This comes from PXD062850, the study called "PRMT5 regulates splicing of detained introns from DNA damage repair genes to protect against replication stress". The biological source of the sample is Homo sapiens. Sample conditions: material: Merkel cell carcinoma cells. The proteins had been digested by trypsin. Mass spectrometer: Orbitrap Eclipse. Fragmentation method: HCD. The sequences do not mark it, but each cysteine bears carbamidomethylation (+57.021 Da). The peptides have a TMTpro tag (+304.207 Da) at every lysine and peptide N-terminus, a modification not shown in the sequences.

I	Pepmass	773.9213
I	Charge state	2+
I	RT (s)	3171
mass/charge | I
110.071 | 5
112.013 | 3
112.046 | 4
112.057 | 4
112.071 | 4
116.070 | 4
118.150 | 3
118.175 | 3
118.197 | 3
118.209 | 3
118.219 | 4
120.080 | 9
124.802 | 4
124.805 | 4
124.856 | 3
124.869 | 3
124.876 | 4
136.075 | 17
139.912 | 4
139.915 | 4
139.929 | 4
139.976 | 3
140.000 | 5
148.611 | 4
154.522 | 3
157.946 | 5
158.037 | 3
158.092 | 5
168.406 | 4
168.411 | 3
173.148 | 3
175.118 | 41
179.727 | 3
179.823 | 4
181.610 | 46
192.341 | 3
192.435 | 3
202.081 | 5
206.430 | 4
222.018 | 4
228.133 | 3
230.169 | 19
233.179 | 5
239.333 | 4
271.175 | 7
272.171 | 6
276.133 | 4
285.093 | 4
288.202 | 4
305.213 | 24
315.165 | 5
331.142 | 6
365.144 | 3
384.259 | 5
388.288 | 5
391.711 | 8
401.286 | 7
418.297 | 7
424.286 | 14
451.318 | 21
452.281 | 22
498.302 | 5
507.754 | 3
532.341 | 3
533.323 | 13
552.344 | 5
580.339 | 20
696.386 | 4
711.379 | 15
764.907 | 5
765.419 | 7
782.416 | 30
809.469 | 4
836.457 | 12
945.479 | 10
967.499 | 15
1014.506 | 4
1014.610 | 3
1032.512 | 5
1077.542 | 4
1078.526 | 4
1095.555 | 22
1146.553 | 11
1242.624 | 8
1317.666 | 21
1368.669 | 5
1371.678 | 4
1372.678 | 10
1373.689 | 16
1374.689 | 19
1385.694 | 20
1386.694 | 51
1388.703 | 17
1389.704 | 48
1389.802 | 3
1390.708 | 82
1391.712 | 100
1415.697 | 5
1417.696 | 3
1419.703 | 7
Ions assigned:
* 175.118 = y1
* 288.202 = y2
* 401.286 = y3
* 765.419 = y6
* 836.457 = y7
* 967.499 = y8
* 1095.555 = y9
* 452.281 = b1
* 580.339 = b2
* 711.379 = b3
* 782.416 = b4
* 945.479 = b5
* 1032.512 = b6
* 1146.553 = b7
* 158.092 = y1-NH3
* 271.175 = y2-NH3
* 384.259 = y3-NH3
* 498.302 = y4-NH3
* 1077.542 = y9-H2O
* 1078.526 = y9-NH3
* 1014.506 = b6-H2O
* 424.286 = a1
* 552.344 = a2
* 764.907 = precursor-H2O++
* 315.165 = SNL internal
* 331.142 = QMA internal
* 365.144 = YSN internal
* 120.080 = imm F
* 136.075 = imm Y
* 305.213 = intact tag
Possible peptides:
#1 FQMAYSNLLR (almost certain)
Modified residues: only the fixed ones
Molecular formula: C64[13C]7H112N16[15N]2O18S
Mass error: -1.1 ppm
Backbone bonds with an ion: 9 of 9
Protein match: Signal recognition particle 14 kDa protein (SRP14, P37108)
Location: 79-88
Order not shown by the fragments: none